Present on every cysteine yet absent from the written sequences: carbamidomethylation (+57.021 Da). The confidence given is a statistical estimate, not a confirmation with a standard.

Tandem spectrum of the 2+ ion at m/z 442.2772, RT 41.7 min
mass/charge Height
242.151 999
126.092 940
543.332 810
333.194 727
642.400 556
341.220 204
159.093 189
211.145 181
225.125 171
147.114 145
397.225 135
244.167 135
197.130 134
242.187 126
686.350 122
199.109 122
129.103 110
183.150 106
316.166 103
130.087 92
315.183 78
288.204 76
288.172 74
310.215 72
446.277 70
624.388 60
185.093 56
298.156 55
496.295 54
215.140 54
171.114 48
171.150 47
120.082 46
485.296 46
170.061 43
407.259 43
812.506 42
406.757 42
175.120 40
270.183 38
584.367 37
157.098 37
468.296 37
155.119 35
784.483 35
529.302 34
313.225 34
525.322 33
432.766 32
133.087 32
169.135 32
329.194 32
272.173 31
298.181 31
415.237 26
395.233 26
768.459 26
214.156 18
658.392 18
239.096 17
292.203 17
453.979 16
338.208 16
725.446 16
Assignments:
| m/z | ion |
|---|---|
| 242.151 | b2 |
| 126.092 | imm(K(ac)-NH3) |
| 543.332 | y4 |
| 333.194 | y2 |
| 642.400 | y5 |
| 341.220 | b3 |
| 159.093 | imm(W) |
| 211.145 | int(PI) |
| 225.125 | b2-NH3 |
| 147.114 | y1 |
| 397.225 | int(PIW) |
| 197.130 | int(VP) |
| 242.187 | int(K[+42.0106]V-CO) |
| 129.103 | y1-H2O |
| 183.150 | int(PI-CO) |
| 316.166 | y2-NH3 |
| 130.087 | y1-NH3 |
| 315.183 | y2-H2O |
| 310.215 | int(VPI) |
| 446.277 | y3 |
| 496.295 | int(VPIW) |
| 407.259 | y6 2+ isotope |
| 812.506 | y6 |
| 406.757 | y6 2+ |
| 270.183 | int(K[+42.0106]V) |
| 313.225 | a3 |
| 525.322 | y4-H2O |
| 169.135 | int(VP-CO) |
| 272.173 | y4 2+ |
| 214.156 | a2 |
Best hit: AK[+42.0106]VPIWK [0.75]; else [+42.0106]-AKVPIWK [0.25]
The fragments leave the site open.
From protein: Molybdopterin synthase catalytic subunit (MOCS2, O96007)
Organism: Homo sapiens
Precursor neutral mass: 882.540 Da

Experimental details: Material from Homo sapiens was analysed. The digestion used trypsin. Frag. method: HCD.